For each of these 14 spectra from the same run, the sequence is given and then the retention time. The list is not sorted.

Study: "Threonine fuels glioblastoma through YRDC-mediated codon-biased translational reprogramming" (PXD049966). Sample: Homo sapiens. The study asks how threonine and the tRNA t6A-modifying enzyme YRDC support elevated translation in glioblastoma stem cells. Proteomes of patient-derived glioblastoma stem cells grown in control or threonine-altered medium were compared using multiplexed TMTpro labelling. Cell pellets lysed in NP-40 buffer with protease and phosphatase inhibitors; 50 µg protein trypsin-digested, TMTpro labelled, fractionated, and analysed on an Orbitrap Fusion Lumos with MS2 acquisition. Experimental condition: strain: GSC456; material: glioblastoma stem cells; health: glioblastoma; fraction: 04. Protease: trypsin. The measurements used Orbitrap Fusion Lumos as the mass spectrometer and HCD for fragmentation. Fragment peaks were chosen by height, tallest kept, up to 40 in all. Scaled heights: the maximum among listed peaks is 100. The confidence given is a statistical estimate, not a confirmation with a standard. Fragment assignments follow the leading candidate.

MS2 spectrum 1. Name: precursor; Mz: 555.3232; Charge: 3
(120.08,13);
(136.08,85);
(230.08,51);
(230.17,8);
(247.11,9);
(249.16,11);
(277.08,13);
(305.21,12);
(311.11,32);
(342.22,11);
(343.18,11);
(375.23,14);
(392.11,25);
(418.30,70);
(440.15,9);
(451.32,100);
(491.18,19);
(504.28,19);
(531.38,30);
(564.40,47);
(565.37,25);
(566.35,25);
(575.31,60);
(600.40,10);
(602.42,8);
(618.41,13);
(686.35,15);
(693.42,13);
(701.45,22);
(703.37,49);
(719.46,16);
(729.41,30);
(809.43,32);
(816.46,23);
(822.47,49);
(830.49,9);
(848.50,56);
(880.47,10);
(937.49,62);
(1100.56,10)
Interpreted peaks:
m/z 375.23: y3 +LSR
m/z 504.28: y4 +E
m/z 575.31: y5 +A
m/z 703.37: y6 +Q
m/z 816.46: y7 +L
m/z 418.30: b1 +(tmtpro)-L
m/z 531.38: b2 +L
m/z 618.41: b3 +S
m/z 719.46: b4 +T
m/z 848.50: b5 +E
m/z 686.35: y6-NH3
m/z 343.18: y6-H2O^2
m/z 600.40: b3-H2O
m/z 701.45: b4-H2O
m/z 830.49: b5-H2O
m/z 305.21: intact tag
Matches: {"(tmtpro)-LLSTELQAELSR": 0.99}
Retention time: 102.3 min

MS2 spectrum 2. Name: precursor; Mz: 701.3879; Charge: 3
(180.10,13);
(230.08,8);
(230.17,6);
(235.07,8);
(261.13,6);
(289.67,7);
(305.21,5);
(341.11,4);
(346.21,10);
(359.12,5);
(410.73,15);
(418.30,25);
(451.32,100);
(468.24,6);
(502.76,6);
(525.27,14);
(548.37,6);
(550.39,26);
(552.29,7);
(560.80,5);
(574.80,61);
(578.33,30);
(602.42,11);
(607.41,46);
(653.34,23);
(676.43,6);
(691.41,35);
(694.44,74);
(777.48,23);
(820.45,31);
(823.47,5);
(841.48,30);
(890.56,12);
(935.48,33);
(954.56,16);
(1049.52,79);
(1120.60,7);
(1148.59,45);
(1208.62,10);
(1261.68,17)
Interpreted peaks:
m/z 451.32: y1 +K(tmtpro)
m/z 550.39: y2 +V
m/z 607.41: y3 +G
m/z 694.44: y4 +S
m/z 841.48: y5 +M(ox)
m/z 954.56: y6 +L
m/z 418.30: b1 +(tmtpro)-I
m/z 578.33: b2 +C(cam)
m/z 691.41: b3 +L
m/z 820.45: b4 +E
m/z 935.48: b5 +D
m/z 1049.52: b6 +N
m/z 1148.59: b7 +V
m/z 1261.68: b8 +L
m/z 676.43: y4-H2O
m/z 777.48: y5-CH4SO
m/z 823.47: y5-H2O
m/z 890.56: y6-CH4SO
m/z 1120.60: a7
m/z 230.08: internal-DN
m/z 235.07: internal-M(ox)S
m/z 261.13: internal-LM(ox)
m/z 341.11: internal-EDN-H2O
m/z 359.12: internal-EDN
m/z 305.21: intact tag
Matches: {"(tmtpro)-IC(cam)LEDNVLM(ox)SGVK(tmtpro)": 0.99}
Retention time: 98.8 min

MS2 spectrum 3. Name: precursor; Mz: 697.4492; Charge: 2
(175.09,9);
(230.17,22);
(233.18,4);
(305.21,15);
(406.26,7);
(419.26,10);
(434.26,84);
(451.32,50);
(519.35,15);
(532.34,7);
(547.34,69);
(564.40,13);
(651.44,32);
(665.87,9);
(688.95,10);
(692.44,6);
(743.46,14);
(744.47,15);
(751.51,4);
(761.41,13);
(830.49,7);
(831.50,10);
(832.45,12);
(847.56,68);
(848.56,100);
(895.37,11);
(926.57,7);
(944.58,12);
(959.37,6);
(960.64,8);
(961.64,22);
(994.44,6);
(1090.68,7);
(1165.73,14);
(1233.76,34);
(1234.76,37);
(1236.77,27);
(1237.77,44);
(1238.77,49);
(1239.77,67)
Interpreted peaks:
m/z 451.32: y1 +K(tmtpro)
m/z 564.40: y2 +I
m/z 651.44: y3 +S
m/z 847.56: y5 +PV
m/z 960.64: y6 +I
m/z 434.26: b1 +(tmtpro)-E
m/z 547.34: b2 +I
m/z 743.46: b4 +PV
m/z 830.49: b5 +S
m/z 406.26: a1
m/z 519.35: a2
m/z 305.21: intact tag
Matches: {"(tmtpro)-EIPVSIK(tmtpro)": 0.99}
Retention time: 81.0 min

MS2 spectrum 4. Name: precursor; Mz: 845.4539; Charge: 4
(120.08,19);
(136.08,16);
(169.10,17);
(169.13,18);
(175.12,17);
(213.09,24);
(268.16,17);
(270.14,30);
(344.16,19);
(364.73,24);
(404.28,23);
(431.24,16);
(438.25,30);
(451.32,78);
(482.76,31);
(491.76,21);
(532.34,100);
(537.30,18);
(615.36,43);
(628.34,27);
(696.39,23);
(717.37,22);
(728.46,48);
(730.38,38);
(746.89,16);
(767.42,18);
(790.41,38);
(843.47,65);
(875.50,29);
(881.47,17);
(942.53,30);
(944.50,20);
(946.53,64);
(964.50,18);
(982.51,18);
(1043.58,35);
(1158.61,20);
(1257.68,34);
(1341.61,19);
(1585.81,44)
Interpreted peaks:
m/z 175.12: y1 +R
m/z 431.24: y3 +QQ
m/z 615.36: y5 +AL
m/z 730.38: y6 +D
m/z 843.47: y7 +L
m/z 942.53: y8 +V
m/z 1585.81: y14
m/z 404.28: b1 +(tmtpro)-V
m/z 532.34: b2 +Q
m/z 728.46: b4 +PV
m/z 875.50: b5 +M(ox)
m/z 946.53: b6 +A
m/z 1043.58: b7 +P
m/z 1158.61: b8 +D
m/z 1257.68: b9 +V
m/z 169.10: internal-AP
m/z 213.09: internal-PD
m/z 268.16: internal-VPA
m/z 270.14: internal-PAT
m/z 344.16: internal-PVM(ox)
m/z 537.30: internal-PATPVA
Matches: {"(tmtpro)-VQPVM(ox)APDVPATPVAPTESQTVLDALQQR": 0.99}
Retention time: 117.6 min

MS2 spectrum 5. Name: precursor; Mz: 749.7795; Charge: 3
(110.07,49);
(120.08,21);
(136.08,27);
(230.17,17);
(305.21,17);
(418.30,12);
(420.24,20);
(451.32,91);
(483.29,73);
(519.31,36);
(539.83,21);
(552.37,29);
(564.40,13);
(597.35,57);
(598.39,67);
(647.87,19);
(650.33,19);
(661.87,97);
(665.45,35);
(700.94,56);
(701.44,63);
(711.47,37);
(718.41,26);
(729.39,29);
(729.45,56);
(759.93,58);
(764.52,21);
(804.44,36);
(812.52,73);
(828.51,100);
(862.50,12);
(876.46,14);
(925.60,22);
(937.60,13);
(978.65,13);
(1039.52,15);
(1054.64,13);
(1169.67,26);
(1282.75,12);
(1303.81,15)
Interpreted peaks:
m/z 451.32: y1 +K(tmtpro)
m/z 598.39: y2 +F
m/z 711.47: y3 +L
m/z 812.52: y4 +T
m/z 925.60: y5 +I
m/z 1054.64: y6 +E
m/z 1169.67: y7 +D
m/z 1282.75: y8 +L
m/z 420.24: b1 +(tmtpro)-D
m/z 519.31: b2 +V
m/z 729.45: b4 +PL
m/z 828.51: b5 +V
m/z 483.29: b6^2 +H
m/z 539.83: b7^2 +L
m/z 597.35: b8^2 +D
m/z 661.87: b9^2 +E
m/z 718.41: b10^2 +I
m/z 759.93: b11-H2O^2
m/z 110.07: imm H
m/z 120.08: imm F
m/z 305.21: intact tag
Matches: {"(tmtpro)-DVPLVHLDEITLFK(tmtpro)": 0.99}
Retention time: 124.7 min

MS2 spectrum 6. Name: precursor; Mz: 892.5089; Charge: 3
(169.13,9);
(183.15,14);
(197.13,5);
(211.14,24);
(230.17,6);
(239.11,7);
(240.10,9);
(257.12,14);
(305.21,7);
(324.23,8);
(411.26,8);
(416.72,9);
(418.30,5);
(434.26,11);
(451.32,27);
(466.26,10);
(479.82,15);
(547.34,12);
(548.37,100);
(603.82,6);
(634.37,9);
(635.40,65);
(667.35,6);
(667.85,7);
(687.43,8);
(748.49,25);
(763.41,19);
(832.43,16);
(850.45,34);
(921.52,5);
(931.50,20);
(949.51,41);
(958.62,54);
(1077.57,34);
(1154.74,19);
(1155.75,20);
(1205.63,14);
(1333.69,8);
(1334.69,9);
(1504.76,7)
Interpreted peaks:
m/z 451.32: y1 +K(tmtpro)
m/z 548.37: y2 +P
m/z 635.40: y3 +S
m/z 748.49: y4 +I
m/z 958.62: y6 +PL
m/z 479.82: y6^2
m/z 1154.74: y8 +PV
m/z 434.26: b1 +(tmtpro)-E
m/z 547.34: b2 +L
m/z 634.37: b3 +S
m/z 763.41: b4 +E
m/z 850.45: b5 +S
m/z 949.51: b6 +V
m/z 1077.57: b7 +Q
m/z 1205.63: b8 +Q
m/z 1333.69: b9 +Q
m/z 832.43: b5-H2O
m/z 931.50: b6-H2O
m/z 921.52: a6
m/z 169.13: internal-PV-CO
m/z 183.15: internal-PL-CO
m/z 197.13: internal-PV
m/z 211.14: internal-PL
m/z 257.12: internal-QQ
m/z 324.23: internal-PLI
m/z 411.26: internal-PLIS
m/z 305.21: intact tag
m/z 1155.75: y8 isotope
m/z 1334.69: b9 isotope
Matches: {"(tmtpro)-ELSESVQQQSTPVPLISPK(tmtpro)": 0.99}
Retention time: 98.7 min

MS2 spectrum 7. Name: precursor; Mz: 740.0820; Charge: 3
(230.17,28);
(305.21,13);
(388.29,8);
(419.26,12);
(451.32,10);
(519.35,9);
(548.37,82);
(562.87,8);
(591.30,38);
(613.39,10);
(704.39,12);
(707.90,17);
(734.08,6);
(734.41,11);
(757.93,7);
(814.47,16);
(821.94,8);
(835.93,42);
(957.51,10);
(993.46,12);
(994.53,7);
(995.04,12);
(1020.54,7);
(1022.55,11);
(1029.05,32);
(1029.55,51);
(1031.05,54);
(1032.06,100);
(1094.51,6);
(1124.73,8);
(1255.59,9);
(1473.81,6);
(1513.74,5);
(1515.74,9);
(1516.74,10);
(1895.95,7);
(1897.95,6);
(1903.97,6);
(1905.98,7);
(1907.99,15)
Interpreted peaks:
m/z 451.32: y1 +K(tmtpro)
m/z 548.37: y2 +P
m/z 519.35: y4^2 +GK(tmtpro)
m/z 1124.73: y5 +S
m/z 562.87: y5^2
m/z 613.39: y6^2 +T
m/z 757.93: y8^2 +C(cam)E
m/z 814.47: y9^2 +I
m/z 419.26: b1 +(tmtpro)-N
m/z 591.30: b3 +GD
m/z 704.39: b4 +I
m/z 993.46: b6 +C(cam)E
m/z 1094.51: b7 +T
m/z 835.93: b10^2 +SGK(tmtpro)
m/z 734.08: parent-H2O^3
m/z 734.41: parent-NH3^3
m/z 305.21: intact tag
Matches: {"(tmtpro)-NGDIC(cam)ETSGK(tmtpro)PK(tmtpro)": 0.99}
Retention time: 48.7 min

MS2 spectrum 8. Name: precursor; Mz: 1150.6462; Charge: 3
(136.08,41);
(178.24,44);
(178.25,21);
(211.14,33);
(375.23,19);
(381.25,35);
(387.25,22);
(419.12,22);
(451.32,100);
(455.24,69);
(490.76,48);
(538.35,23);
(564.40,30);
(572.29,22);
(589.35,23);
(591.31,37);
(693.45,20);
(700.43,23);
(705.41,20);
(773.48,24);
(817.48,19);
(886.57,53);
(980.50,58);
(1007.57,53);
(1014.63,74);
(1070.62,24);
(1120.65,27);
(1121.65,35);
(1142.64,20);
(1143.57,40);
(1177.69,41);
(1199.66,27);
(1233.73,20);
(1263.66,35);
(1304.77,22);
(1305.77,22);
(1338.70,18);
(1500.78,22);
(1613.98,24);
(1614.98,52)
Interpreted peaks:
m/z 451.32: y1 +K(tmtpro)
m/z 564.40: y2 +L
m/z 693.45: y3 +E
m/z 1007.57: y6 +GEQ
m/z 1120.65: y7 +I
m/z 1233.73: y8 +I
m/z 1304.77: y9 +A
m/z 1613.98: y12 +PLV
m/z 773.48: b4
m/z 886.57: b5 +L
m/z 1014.63: b6 +Q
m/z 1177.69: b7 +Y
m/z 381.25: internal-GIPL
m/z 419.12: internal-C(cam)EE
m/z 136.08: imm Y
m/z 1121.65: y7 isotope
m/z 1305.77: y9 isotope
Matches: {"(tmtpro)-LLNQLQYC(cam)EEAGIPLVAIIGEQELK(tmtpro)": 0.99}
Retention time: 132.2 min

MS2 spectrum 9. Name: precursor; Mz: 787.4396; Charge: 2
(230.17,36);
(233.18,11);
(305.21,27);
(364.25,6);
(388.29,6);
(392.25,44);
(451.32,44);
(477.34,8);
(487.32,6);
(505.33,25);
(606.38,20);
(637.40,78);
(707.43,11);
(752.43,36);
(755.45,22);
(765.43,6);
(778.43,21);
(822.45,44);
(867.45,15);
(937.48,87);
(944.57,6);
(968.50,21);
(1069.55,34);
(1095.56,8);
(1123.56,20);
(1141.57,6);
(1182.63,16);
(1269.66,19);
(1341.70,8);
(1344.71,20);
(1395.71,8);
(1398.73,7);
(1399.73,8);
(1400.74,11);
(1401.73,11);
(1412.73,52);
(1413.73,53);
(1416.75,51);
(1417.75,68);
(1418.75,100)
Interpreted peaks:
m/z 451.32: y1 +K(tmtpro)
m/z 637.40: y2 +W
m/z 752.43: y3 +D
m/z 867.45: y4 +D
m/z 968.50: y5 +T
m/z 1069.55: y6 +T
m/z 1182.63: y7 +I
m/z 392.25: b1 +(tmtpro)-S
m/z 505.33: b2 +I
m/z 606.38: b3 +T
m/z 707.43: b4 +T
m/z 822.45: b5 +D
m/z 937.48: b6 +D
m/z 1123.56: b7 +W
m/z 487.32: b2-H2O
m/z 364.25: a1
m/z 477.34: a2
m/z 1095.56: a7
m/z 778.43: parent-H2O^2
m/z 305.21: intact tag
Matches: {"(tmtpro)-SITTDDWK(tmtpro)": 0.99}
Retention time: 75.2 min

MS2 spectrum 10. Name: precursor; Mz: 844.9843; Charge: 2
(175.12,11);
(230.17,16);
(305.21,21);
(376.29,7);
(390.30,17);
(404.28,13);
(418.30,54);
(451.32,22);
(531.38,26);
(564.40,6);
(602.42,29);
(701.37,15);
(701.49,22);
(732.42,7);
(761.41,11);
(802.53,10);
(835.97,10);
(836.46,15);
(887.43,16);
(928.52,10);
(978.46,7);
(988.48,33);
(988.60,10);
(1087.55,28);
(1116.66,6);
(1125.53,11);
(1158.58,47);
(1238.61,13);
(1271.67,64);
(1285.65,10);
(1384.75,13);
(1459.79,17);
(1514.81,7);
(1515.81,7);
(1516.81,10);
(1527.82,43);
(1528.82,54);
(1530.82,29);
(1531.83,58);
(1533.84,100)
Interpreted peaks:
m/z 175.12: y1 +R
m/z 701.37: y6
m/z 887.43: y8 +GE
m/z 988.48: y9 +T
m/z 1087.55: y10 +V
m/z 1158.58: y11 +A
m/z 1271.67: y12 +L
m/z 418.30: b1 +(tmtpro)-L
m/z 531.38: b2 +L
m/z 602.42: b3 +A
m/z 701.49: b4 +V
m/z 802.53: b5 +T
m/z 988.60: b7 +GE
m/z 1116.66: b8 +Q
m/z 390.30: a1
m/z 835.97: parent-H2O^2
m/z 305.21: intact tag
Matches: {"(tmtpro)-LLAVTGEQAQQAR": 0.99}
Retention time: 70.0 min

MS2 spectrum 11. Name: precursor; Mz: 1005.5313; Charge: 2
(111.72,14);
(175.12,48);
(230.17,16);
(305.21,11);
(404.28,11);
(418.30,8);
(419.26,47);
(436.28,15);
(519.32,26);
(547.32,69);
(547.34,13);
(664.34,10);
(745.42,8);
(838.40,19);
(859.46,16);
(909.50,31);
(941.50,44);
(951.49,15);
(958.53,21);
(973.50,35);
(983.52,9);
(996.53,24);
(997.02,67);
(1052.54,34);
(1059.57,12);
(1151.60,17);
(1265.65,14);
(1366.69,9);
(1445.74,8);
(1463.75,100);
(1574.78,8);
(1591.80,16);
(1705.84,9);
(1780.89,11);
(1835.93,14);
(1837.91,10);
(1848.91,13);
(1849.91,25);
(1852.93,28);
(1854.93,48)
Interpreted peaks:
m/z 175.12: y1 +R
m/z 664.34: y6
m/z 838.40: y8 +SS
m/z 951.49: y9 +L
m/z 1052.54: y10 +T
m/z 1151.60: y11 +V
m/z 1265.65: y12 +N
m/z 1366.69: y13 +T
m/z 1463.75: y14 +P
m/z 1591.80: y15 +Q
m/z 419.26: b1 +(tmtpro)-N
m/z 547.32: b2 +Q
m/z 745.42: b4 +PT
m/z 859.46: b5 +N
m/z 958.53: b6 +V
m/z 1059.57: b7 +T
m/z 1445.74: y14-H2O
m/z 1574.78: y15-NH3
m/z 941.50: b6-NH3
m/z 519.32: a2
m/z 996.53: parent-H2O^2
m/z 997.02: parent-NH3^2
m/z 305.21: intact tag
Matches: {"(tmtpro)-NQPTNVTLSSGFVADR": 0.99}
Retention time: 75.0 min

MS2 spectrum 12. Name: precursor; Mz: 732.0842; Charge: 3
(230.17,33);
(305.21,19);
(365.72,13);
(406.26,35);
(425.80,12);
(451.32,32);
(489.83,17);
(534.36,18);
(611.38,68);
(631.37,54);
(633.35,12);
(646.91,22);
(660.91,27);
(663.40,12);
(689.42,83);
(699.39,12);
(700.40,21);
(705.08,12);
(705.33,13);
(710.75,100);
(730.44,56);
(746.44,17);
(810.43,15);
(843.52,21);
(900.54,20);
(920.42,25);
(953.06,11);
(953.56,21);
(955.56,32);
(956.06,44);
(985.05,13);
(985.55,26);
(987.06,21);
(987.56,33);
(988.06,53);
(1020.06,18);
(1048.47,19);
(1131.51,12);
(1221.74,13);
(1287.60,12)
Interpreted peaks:
m/z 451.32: y1 +K(tmtpro)
m/z 425.80: b2^2 +(tmtpro)-K(tmtpro)L
m/z 489.83: b3^2 +Q
m/z 1221.74: b5 +QD
m/z 611.38: b5^2
m/z 660.91: b6^2 +V
m/z 534.36: y2-CH4SO
m/z 663.40: y3-CH4SO
m/z 810.43: y4-CH4SO
m/z 710.75: parent-CH4SO^3
m/z 305.21: intact tag
Matches: {"(tmtpro)-K(tmtpro)LQQDVM(ox)EM(ox)K(tmtpro)": 0.99}
Retention time: 54.9 min

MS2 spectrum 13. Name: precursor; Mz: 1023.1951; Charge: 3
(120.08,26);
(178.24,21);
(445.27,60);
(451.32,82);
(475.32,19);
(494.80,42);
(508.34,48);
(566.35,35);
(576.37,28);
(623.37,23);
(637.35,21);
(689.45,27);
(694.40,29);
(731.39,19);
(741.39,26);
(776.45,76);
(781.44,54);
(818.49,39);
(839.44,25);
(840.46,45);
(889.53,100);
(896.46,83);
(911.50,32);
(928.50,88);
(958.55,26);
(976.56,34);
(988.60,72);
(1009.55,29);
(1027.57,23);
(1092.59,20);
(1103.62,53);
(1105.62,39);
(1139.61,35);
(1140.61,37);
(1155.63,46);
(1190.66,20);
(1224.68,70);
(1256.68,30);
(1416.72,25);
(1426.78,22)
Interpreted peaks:
m/z 451.32: y1 +K(tmtpro)
m/z 508.34: y2 +G
m/z 623.37: y3 +D
m/z 839.44: y5 +SE
m/z 896.46: y6 +G
m/z 1009.55: y7 +I
m/z 475.32: b2 +(tmtpro)-AV
m/z 576.37: b3 +T
m/z 689.45: b4 +L
m/z 818.49: b5 +E
m/z 889.53: b6 +A
m/z 976.56: b7 +S
m/z 1224.68: b9 +FT
m/z 1092.59: y8-CH4SO
m/z 958.55: b7-H2O
m/z 1105.62: b8-H2O
m/z 120.08: imm F
Matches: {"(tmtpro)-AVTLEASFTPDSQFIM(ox)IGSEDGK(tmtpro)": 0.99}
Retention time: 124.6 min

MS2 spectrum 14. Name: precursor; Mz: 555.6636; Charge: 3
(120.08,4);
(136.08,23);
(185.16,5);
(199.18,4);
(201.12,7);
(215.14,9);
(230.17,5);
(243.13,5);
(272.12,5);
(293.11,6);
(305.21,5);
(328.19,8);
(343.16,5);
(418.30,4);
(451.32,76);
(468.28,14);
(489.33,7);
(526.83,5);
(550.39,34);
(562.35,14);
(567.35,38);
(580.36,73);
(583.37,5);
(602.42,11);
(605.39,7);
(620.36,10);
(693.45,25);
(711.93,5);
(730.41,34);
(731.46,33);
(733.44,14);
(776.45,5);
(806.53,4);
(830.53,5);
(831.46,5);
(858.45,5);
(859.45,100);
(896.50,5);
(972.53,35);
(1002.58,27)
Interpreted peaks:
m/z 451.32: y1 +K(tmtpro)
m/z 580.36: y2 +E
m/z 693.45: y3 +L
m/z 806.53: y4 +L
m/z 468.28: b1 +(tmtpro)-Y
m/z 567.35: b2 +V
m/z 730.41: b3 +Y
m/z 859.45: b4 +E
m/z 972.53: b5 +L
m/z 562.35: y2-H2O
m/z 831.46: a4
m/z 215.14: internal-EL-CO
m/z 243.13: internal-EL
m/z 293.11: internal-YE
m/z 136.08: imm Y
m/z 305.21: intact tag
Matches: {"(tmtpro)-YVYELLEK(tmtpro)": 0.99}
Retention time: 108.6 min